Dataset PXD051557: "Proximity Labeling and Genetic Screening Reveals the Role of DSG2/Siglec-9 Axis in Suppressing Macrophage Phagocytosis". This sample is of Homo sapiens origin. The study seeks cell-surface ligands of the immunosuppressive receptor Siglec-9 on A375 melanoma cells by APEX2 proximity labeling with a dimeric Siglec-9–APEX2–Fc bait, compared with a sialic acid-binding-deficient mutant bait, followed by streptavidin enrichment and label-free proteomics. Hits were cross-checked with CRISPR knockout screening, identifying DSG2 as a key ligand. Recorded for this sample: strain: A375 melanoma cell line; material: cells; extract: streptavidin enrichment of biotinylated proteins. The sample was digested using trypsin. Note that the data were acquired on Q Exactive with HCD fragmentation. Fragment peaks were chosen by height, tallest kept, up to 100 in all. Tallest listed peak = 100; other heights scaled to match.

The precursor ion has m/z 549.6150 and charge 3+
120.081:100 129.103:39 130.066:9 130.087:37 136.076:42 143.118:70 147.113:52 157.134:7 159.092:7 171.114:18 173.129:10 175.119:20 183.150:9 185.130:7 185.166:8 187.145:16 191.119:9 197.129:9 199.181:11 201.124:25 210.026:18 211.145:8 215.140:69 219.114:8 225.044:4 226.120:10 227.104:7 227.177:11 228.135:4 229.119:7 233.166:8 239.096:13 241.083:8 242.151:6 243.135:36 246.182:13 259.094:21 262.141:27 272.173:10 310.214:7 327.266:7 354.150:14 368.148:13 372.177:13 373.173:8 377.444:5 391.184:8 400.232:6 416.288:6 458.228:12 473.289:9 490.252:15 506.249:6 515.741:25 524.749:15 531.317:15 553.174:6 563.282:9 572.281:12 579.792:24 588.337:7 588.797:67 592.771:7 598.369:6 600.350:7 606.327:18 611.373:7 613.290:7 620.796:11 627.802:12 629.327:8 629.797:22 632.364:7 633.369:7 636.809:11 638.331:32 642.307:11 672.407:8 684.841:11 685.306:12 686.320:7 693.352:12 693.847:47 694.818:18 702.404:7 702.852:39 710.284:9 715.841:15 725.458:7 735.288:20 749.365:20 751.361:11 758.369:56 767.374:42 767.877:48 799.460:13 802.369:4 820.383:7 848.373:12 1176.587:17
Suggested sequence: IEEVPELPLVVEDK plus a potassium ion in place of a proton (+37.956 Da), site not determined (probable, 90%)
Source protein: Large ribosomal subunit protein uL4 (RPL4, P36578)
Taxon: Homo sapiens
Labelled peaks: 147.113 (y1), 262.141 (y2), 391.184 (y3), 490.252 (y4), 702.404 (y6), 799.460 (y7), 400.232 (y7(2+)), 1176.587 (y10), 588.797 (y10(2+)), 638.331 (y11(2+)), 702.852 (y12(2+)), 767.374 (y13(2+)), 243.135 (b2), 372.177 (b3), 735.288 (b6), 848.373 (b7), 129.103 (y1-18), 130.087 (y1-17), 373.173 (y3-18), 579.792 (y10-18(2+)), 629.327 (y11-18(2+)), 693.847 (y12-18(2+)), 758.369 (y13-18(2+)), 215.140 (a2), 820.383 (a7), 310.214 (int(PLV)), 767.877 (y13(2+) 13C)